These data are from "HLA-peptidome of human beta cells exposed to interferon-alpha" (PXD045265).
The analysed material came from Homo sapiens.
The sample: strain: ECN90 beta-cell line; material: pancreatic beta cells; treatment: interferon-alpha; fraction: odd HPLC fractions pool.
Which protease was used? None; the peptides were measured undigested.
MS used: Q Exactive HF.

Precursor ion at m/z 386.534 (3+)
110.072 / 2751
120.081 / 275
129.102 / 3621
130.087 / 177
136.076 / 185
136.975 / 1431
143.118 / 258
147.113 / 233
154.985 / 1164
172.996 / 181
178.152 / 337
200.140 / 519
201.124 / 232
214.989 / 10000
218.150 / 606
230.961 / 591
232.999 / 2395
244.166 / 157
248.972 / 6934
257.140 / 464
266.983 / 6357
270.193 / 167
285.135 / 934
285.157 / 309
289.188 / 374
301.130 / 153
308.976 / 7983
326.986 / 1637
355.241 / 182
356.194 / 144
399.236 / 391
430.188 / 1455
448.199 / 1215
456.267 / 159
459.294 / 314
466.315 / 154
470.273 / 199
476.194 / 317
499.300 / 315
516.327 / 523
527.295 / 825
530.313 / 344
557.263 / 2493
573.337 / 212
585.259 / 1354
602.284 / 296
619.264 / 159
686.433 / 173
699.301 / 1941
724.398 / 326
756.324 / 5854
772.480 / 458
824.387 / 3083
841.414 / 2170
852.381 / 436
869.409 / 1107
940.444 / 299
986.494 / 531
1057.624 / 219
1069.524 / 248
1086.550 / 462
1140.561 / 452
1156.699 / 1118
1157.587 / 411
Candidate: HFYHNGLAKA
Probability: 0.99
Other possibilities: -
PTMs: none | Elemental formula: C54H76N16O13 | Intensity explained: 32% | Cleavages seen: 7 of 9 | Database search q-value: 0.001 | Source protein: Neuroendocrine convertase 2 (PCSK2, P16519) | Species: Homo sapiens | Observed mass: 1156.580 Da | Residues the ladder does not order: H1-F2, K9-A10
Matched peaks:
- y2 +KA, 218.150
- y3 +A, 289.188
- y5 +GL, 459.294
- y6 +N, 573.337
- b2 +HF, 285.135
- b3 +Y, 448.199
- b4 +H, 585.259
- b5 +N, 699.301
- b6 +G, 756.324
- b7 +L, 869.409
- b8 +A, 940.444
- y2-H2O, 200.140
- y2-NH3, 201.124
- b3-H2O, 430.188
- b7-NH3, 852.381
- a2, 257.140
- a4, 557.263
- a7, 841.414
- precursor, 1157.587
- internal NGL, 285.157
- internal NGLA, 356.194
- imm. H, 110.072
- imm. F, 120.081
- imm. Y, 136.076
Likely interfering peptide: RLEAGLNRVK [z=3] - y1 147.113, b2 270.193, b3 399.236, b4 470.273, y4 516.327, b5 527.295, y6 686.433